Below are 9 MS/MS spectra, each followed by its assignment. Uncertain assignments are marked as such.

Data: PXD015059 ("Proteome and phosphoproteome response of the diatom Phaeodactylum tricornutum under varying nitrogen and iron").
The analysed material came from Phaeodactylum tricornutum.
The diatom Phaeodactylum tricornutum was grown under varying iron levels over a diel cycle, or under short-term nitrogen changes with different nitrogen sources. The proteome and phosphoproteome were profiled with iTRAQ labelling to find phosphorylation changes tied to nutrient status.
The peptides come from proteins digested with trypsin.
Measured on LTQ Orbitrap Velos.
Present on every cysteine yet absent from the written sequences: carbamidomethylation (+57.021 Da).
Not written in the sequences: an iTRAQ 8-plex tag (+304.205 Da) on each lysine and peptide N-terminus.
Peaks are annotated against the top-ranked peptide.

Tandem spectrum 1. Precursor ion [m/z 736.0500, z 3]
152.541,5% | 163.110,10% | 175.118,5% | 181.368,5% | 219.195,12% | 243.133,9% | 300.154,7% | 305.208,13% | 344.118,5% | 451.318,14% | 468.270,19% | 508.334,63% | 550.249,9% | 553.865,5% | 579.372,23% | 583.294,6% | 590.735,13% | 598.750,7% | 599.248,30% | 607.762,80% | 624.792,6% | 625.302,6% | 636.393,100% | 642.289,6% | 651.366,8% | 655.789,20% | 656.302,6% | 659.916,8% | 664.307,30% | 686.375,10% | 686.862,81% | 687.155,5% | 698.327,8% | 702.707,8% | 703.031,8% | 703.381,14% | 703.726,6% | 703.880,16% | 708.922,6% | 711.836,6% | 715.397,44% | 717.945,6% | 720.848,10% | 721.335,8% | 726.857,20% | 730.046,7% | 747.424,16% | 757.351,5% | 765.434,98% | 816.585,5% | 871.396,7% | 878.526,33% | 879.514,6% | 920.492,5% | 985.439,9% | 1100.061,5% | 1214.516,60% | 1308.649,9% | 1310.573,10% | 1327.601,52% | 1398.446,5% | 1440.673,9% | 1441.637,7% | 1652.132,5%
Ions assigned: 451.318 is y1 +K, 508.334 is y2 +G, 579.372 is y3 +A, 636.393 is y4 +G, 765.434 is y5 +E, 878.526 is y6 +I, 468.270 is b1 +Y, 583.294 is b2 +D, 757.351 is b4 +SS, 871.396 is b5 +N, 985.439 is b6 +N, 1214.516 is b8 +ND, 1327.601 is b9 +L, 1440.673 is b10 +I, 747.424 is y5-18, 1310.573 is b9-17, 730.046 is p-17(3+), 243.133 is internal-IE, 300.154 is internal-IEG, 344.118 is internal-NND, 305.208 is intact tag
Top candidate: YDSSNNNDLIEGAGK as its M+1 isotope (prob. 99%)
Formula: C79[13C]14H149N25[15N]2O34; Matched intensity: 50%; Backbone bonds with an ion: 12 of 14

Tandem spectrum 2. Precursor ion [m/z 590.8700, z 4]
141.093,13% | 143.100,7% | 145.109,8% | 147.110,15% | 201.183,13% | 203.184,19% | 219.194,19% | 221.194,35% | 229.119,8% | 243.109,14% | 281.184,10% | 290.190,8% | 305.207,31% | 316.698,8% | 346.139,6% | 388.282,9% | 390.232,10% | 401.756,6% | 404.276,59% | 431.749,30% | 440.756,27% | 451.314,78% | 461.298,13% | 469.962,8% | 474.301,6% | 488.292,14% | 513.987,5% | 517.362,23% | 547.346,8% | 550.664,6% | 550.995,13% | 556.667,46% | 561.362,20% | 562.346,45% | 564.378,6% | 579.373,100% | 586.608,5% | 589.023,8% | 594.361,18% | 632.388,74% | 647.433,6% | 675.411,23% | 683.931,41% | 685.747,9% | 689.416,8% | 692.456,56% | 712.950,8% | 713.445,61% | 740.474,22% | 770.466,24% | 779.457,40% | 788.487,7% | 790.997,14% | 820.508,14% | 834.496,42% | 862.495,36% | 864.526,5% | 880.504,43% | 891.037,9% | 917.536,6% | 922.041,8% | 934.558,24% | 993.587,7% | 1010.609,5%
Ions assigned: 451.314 is y1 +K, 579.373 is y2 +Q, 290.190 is y2(2+), 692.456 is y3 +L, 820.508 is y4 +Q, 934.558 is y5 +N, 683.931 is y6(2+) +K, 740.474 is y7(2+) +I, 790.997 is y8(2+) +T, 864.526 is y9(2+) +F, 922.041 is y10(2+) +D, 404.276 is b1 +V, 517.362 is b2 +I, 632.388 is b3 +D, 779.457 is b4 +F, 880.504 is b5 +T, 993.587 is b6 +I, 713.445 is b7(2+) +K, 770.466 is b8(2+) +N, 834.496 is b9(2+) +Q, 891.037 is b10(2+) +L, 561.362 is y2-18, 562.346 is y2-17, 917.536 is y5-17, 675.411 is y6-17(2+), 862.495 is b5-18, 229.119 is internal-ID, 243.109 is internal-NQ, 547.346 is internal-KN, 647.433 is internal-TIK, 788.487 is internal-IKNQ
Top candidate: VIDFTIKNQLQK as its M+1 isotope (prob. 99%)
Formula: C87[13C]21H183N26[15N]3O28; Matched intensity: 68%; Backbone bonds with an ion: 11 of 11

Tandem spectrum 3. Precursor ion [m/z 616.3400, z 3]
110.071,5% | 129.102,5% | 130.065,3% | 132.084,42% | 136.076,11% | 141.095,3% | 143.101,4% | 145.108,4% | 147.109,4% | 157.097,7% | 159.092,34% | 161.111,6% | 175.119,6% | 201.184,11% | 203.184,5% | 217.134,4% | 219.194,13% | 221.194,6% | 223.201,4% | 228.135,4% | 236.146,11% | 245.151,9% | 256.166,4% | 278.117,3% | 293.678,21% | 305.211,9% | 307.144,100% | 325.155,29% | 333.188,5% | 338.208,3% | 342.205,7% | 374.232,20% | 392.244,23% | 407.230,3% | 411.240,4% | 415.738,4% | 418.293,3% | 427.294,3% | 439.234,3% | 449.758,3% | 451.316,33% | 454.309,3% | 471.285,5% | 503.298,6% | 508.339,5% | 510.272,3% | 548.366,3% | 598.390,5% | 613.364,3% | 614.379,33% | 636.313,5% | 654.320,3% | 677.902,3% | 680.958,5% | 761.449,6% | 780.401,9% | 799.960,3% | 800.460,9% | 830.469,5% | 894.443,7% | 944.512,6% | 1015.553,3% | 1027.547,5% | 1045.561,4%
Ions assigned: 451.316 is y1 +K, 614.379 is y2 +Y, 800.460 is y3 +W, 944.512 is y5 +GS, 1015.553 is y6 +A, 392.244 is b1 +S, 830.469 is b5, 1045.561 is b8 +AGS, 471.285 is b2-18, 1027.547 is b8-18, 439.234 is internal-PPPF, 510.272 is internal-PPPFA, 136.076 is immonium Y, 159.092 is immonium W, 305.211 is intact tag
Top candidate: SPPPFAGSWYK as its M+2 isotope (prob. 99%)
Formula: C75[13C]14H129N19[15N]2O21; Matched intensity: 30%; Backbone bonds with an ion: 6 of 10

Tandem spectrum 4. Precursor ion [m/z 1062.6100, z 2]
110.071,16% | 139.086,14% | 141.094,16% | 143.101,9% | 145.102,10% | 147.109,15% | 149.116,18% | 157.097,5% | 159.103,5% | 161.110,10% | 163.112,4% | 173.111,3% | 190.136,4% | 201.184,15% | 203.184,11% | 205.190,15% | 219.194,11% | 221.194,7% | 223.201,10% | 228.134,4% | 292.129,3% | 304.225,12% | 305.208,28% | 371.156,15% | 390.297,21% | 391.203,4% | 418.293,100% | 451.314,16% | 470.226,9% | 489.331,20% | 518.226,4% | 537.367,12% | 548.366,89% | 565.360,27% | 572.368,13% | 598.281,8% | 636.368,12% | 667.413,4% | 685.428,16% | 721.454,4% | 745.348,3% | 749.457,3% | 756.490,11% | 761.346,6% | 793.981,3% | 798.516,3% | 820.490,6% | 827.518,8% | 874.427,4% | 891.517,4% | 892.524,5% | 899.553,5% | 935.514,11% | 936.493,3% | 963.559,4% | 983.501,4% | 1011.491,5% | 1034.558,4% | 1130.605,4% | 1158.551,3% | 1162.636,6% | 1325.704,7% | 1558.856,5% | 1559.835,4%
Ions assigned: 451.314 is y1 +K, 548.366 is y2 +P, 685.428 is y3 +H, 798.516 is y4 +L, 1558.856 is y11, 418.293 is b1 +I, 565.360 is b2 +F, 749.457 is b4 +PS, 935.514 is b6 +GE, 1162.636 is b8 +VQ, 1325.704 is b9 +Y, 667.413 is y3-18, 390.297 is a1, 537.367 is a2, 721.454 is a4, 228.134 is internal-VQ, 292.129 is internal-QY, 371.156 is internal-PSGE, 470.226 is internal-PSGEV, 598.281 is internal-PSGEVQ, 110.071 is immonium H
Top candidate: IFPSGEVQYLHPK as its M+1 isotope (prob. 99%)
Formula: C86[13C]14H155N23[15N]2O25; Matched intensity: 51%; Backbone bonds with an ion: 9 of 12

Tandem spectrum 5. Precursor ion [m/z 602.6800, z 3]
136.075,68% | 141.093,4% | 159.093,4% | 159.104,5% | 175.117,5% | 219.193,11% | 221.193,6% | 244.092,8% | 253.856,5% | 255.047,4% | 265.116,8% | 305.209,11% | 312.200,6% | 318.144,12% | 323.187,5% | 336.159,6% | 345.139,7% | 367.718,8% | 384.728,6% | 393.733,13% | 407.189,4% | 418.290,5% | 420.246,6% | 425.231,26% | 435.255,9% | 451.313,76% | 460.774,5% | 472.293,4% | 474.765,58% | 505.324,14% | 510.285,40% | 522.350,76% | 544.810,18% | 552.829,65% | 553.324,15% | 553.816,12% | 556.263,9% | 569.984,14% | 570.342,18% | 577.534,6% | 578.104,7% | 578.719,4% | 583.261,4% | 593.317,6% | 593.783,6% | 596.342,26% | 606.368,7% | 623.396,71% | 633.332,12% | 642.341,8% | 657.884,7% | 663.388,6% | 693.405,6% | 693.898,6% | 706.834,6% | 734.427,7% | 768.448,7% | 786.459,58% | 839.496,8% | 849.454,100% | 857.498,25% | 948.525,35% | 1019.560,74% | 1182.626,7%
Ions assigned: 451.313 is y1 +K, 522.350 is y2 +A, 623.396 is y3 +T, 312.200 is y3(2+), 786.459 is y4 +Y, 393.733 is y4(2+), 857.498 is y5 +A, 505.324 is b2 +SI, 606.368 is b3 +T, 663.388 is b4 +G, 734.427 is b5 +A, 849.454 is b6 +D, 948.525 is b7 +V, 1019.560 is b8 +A, 1182.626 is b9 +Y, 768.448 is y4-18, 384.728 is y4-18(2+), 420.246 is y5-18(2+), 642.341 is y10-17(2+), 596.342 is p-18(3+), 244.092 is internal-GAD, 265.116 is internal-YT, 345.139 is internal-TGAD, 407.189 is internal-AYTA, 136.075 is immonium Y, 305.209 is intact tag
Top candidate: SITGADVAYTAK as its M+1 isotope (prob. 99%)
Formula: C66[13C]14H133N19[15N]2O25; Matched intensity: 62%; Backbone bonds with an ion: 10 of 11

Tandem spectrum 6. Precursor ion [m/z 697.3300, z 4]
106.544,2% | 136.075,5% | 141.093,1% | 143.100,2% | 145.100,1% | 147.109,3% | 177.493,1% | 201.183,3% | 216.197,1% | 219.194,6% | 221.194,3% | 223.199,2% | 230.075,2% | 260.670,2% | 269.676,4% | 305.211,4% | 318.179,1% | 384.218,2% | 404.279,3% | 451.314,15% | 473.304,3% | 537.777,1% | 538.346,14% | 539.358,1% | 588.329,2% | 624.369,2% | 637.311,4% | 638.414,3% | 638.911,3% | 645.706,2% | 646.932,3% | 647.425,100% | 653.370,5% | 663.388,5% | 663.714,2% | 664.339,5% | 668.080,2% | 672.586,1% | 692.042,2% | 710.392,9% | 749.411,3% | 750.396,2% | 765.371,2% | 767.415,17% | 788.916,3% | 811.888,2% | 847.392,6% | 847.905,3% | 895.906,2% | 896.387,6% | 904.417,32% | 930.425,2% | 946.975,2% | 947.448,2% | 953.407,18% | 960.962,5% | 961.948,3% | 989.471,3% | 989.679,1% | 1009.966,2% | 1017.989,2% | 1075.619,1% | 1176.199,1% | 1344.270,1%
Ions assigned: 451.314 is y1 +K, 538.346 is y2 +S, 269.676 is y2(2+), 653.370 is y3 +D, 710.392 is y4 +G, 767.415 is y5 +G, 384.218 is y5(2+), 788.916 is y12(2+), 750.396 is b5, 896.387 is b13(2+), 953.407 is b14(2+) +N, 1009.966 is b15(2+) +L, 260.670 is y2-18(2+), 318.179 is y3-18(2+), 749.411 is y5-18, 473.304 is b2-18, 588.329 is b3-18, 811.888 is b12-98(2+), 847.392 is b13-98(2+), 904.417 is b14-98(2+), 960.962 is b15-98(2+), 989.471 is b16-98(2+), 1017.989 is b17-98(2+), 672.586 is p-98(4+), 230.075 is internal-GGD, 136.075 is immonium Y, 305.211 is intact tag
Top candidate: SVDGSS(ph)EYPREEANLGGDSK as its M+1 isotope (prob. 60%); or S(ph)VDGSSEYPREEANLGGDSK as its M+1 isotope (prob. 25%); or SVDGS(ph)SEYPREEANLGGDSK as its M+1 isotope (prob. 10%)
The peaks do not settle the modification site.

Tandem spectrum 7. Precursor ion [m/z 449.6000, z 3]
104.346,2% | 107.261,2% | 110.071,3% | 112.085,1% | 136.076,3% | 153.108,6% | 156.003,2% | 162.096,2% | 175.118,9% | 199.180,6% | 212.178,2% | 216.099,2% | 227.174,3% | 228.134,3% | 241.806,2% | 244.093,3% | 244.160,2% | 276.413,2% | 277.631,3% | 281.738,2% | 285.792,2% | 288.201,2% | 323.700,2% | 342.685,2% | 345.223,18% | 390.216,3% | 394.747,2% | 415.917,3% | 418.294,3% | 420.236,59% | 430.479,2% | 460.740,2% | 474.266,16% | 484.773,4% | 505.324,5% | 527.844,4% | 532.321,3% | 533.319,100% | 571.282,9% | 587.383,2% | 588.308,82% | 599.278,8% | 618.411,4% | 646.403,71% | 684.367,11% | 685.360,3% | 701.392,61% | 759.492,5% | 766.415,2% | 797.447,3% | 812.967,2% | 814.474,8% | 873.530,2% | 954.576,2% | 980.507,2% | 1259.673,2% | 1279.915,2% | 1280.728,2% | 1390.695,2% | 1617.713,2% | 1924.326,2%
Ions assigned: 175.118 is y1 +R, 288.201 is y2 +I, 345.223 is y3 +G, 474.266 is y4 +E, 588.308 is y5 +N, 701.392 is y6 +L, 814.474 is y7 +L, 420.236 is b1 +N(deam), 533.319 is b2 +I, 646.403 is b3 +L, 759.492 is b4 +L, 873.530 is b5 +N, 571.282 is y5-17, 684.367 is y6-17, 342.685 is y6-17(2+), 797.447 is y7-17, 505.324 is a2, 618.411 is a3, 199.180 is internal-IL-28, 216.099 is internal-NE-28, 227.174 is internal-IL, 228.134 is internal-LN, 244.093 is internal-NE, 112.085 is immonium R-17
Top candidate: N(deam)ILLNEGIR (prob. 99%)
Formula: C52[13C]7H103N16[15N]O18; Matched intensity: 84%; Backbone bonds with an ion: 8 of 8

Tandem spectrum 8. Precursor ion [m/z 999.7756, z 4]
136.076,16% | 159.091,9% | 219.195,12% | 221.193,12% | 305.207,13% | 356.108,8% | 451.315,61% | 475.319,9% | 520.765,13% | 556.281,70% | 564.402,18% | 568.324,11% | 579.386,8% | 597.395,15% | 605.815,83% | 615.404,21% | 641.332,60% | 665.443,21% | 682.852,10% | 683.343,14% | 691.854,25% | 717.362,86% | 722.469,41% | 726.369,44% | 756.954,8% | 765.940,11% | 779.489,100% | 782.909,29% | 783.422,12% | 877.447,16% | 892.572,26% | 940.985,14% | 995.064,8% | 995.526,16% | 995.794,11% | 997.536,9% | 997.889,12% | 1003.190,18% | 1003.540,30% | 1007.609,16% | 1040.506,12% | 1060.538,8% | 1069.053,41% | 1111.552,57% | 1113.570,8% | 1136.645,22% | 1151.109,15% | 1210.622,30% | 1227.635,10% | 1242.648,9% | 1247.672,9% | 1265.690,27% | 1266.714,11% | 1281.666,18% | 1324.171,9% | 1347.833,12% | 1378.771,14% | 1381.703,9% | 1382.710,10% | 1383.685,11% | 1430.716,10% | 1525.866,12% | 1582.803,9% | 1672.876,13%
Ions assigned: 451.315 is y1 +K, 564.402 is y2 +L, 665.443 is y3 +T, 722.469 is y4 +G, 779.489 is y5 +G, 892.572 is y6 +I, 1007.609 is y7 +D, 1136.645 is y8 +E, 1265.690 is y9 +E, 1378.771 is y10 +I, 1525.866 is y11 +F, 475.319 is b2 +AV, 877.447 is b6, 1040.506 is b7 +Y, 1111.552 is b8 +A, 1210.622 is b9 +V, 1281.666 is b10 +A, 1382.710 is b11 +T, 1582.803 is b13 +SL, 1247.672 is y9-18, 136.076 is immonium Y, 159.091 is immonium W
Top candidate: AVEGTDYAVATSLLQGANAWFFIEEDIGGTLK as its M+1 isotope (prob. 90%); or AVEGTDYAVATSLLQGAN(deam)AWFFIEEDIGGTLK (prob. 5%)
Either deamidation, or the instrument picked a heavier isotope.
Formula: C168[13C]14H280N42[15N]2O56; Matched intensity: 39%; Backbone bonds with an ion: 19 of 31

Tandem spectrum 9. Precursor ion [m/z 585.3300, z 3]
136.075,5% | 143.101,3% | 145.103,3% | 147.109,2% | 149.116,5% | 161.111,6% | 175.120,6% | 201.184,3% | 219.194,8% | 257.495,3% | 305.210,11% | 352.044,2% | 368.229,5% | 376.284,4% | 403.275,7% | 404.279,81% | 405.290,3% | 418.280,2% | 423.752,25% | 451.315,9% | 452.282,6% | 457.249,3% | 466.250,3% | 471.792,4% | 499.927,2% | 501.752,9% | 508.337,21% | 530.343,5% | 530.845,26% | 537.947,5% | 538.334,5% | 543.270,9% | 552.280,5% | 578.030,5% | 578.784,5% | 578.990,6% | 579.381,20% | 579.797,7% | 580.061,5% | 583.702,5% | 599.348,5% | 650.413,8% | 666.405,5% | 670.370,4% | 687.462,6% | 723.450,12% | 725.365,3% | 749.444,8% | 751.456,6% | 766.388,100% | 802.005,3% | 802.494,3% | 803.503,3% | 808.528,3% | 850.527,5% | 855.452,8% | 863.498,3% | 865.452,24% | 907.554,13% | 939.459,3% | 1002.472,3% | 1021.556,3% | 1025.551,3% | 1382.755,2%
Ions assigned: 451.315 is y1 +K, 508.337 is y2 +G, 579.381 is y3 +A, 650.413 is y4 +A, 751.456 is y5 +T, 452.282 is b1 +F, 599.348 is b2 +F, 855.452 is b5 +AGQ, 578.990 is p-18(3+), 305.210 is intact tag
Top candidate: FFAGQM(ox)TAAGK as its M+1 isotope (prob. 99%)
Formula: C65[13C]14H125N19[15N]2O21S; Matched intensity: 17%; Backbone bonds with an ion: 8 of 10